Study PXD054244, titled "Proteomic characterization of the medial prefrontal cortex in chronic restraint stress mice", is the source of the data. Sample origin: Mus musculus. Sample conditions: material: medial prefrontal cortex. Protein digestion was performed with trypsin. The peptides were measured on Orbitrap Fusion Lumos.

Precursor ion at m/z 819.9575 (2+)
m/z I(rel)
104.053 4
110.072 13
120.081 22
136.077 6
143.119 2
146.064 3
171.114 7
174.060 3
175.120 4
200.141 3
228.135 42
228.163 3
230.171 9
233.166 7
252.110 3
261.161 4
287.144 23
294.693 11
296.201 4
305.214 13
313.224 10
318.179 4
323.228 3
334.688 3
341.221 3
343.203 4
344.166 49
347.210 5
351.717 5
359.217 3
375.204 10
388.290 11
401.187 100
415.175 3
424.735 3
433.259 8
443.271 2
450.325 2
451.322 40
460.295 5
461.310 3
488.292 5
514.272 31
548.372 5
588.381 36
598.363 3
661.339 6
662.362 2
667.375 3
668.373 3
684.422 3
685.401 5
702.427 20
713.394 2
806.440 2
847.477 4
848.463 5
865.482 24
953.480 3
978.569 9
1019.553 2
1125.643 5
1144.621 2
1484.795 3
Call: [+42.0106]-MIGGLFIYNHK[+304.2071]
Assignment confidence: 99%
PTMs: acetylation on the N-terminus and a TMTpro tag on K11
Calculated mass: 1637.8924 Da
Backbone bonds with an ion: 10 of 10
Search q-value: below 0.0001
Protein match: AP-2 complex subunit mu (Ap2m1, P84091)
Protein positions: 1-11
Taxon: Mus musculus
Residues the ladder does not order: none
Fragment annotation: 104.053: immonium M | 110.072: immonium H | 120.081: immonium F | 136.077: immonium Y | 143.119: internal IG-CO | 146.064: a1 | 171.114: internal IG | 174.060: b1 | 228.135: internal IGG | 233.166: internal LF-CO | 252.110: internal NH | 261.161: internal LF | 287.144: b2 | 305.214: whole tag | 341.221: internal IGGL | 344.166: b3 | 375.204: internal GGLF | 401.187: b4 | 415.175: internal YNH | 451.322: y1 | 514.272: b5 | 588.381: y2 | 661.339: b6 | 668.373: y9-NH3++ | 685.401: y3-NH3 | 702.427: y3 | 847.477: y4-H2O | 848.463: y4-NH3 | 865.482: y4 | 978.569: y5 | 1125.643: y6